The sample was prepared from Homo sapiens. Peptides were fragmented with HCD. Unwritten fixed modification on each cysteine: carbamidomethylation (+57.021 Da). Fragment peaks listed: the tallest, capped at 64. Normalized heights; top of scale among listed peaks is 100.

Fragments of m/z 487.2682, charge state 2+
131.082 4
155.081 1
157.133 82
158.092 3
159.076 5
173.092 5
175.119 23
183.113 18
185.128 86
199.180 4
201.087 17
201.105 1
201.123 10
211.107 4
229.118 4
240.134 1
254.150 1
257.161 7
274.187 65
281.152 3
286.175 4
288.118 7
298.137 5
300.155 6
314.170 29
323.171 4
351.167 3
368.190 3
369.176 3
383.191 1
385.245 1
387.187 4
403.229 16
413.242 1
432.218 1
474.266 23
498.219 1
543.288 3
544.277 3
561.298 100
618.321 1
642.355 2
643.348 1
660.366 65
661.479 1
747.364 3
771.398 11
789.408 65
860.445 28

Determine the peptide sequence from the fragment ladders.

A neutral mass of 972.522 Da follows from the precursor at m/z 487.2682 with charge 2+.

y series, read from the C-terminus, beginning at water plus a proton (19.018):
y1 175.119: +156.101 = R
y2 274.187: +99.068 = V
y3 403.229: +129.042 = E
y4 474.266: +71.037 = A
y5 561.298: +87.032 = S
y6 660.366: +99.068 = V
y7 789.408: +129.042 = E
y8 860.445: +71.037 = A
Last y -> MH+ (whole peptide): 113.08 = L/I

Reading the b ions from the N-terminus, with a proton (1.007) as the start:
b2 185.128: +184.121 = possibly A + L/I (order not shown)
b3 314.170: +129.042 = E
b4 413.242: +99.072 = V

Peptide: LAEVSAEVR | calculated mass: 972.524 Da. Telling L from I takes more than these masses.

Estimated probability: 99%
Peak annotations:
mz,ion
131.082,internal SA-CO
157.133,a2+
158.092,y1-NH3+
159.076,internal SA
173.092,internal AE-CO
175.119,y1+
185.128,b2+
201.087,internal AE
201.123,internal EV-CO
211.107,internal EV-H2O
229.118,internal EV
257.161,y2-NH3+
274.187,y2+
281.152,y5++
286.175,a3+
288.118,internal SAE
300.155,internal AEV
314.170,b3+
385.245,a4+
387.187,internal AEVS
403.229,y3+
413.242,b4+
474.266,y4+
543.288,y5-H2O+
544.277,y5-NH3+
561.298,y5+
642.355,y6-H2O+
660.366,y6+
771.398,y7-H2O+
789.408,y7+
860.445,y8+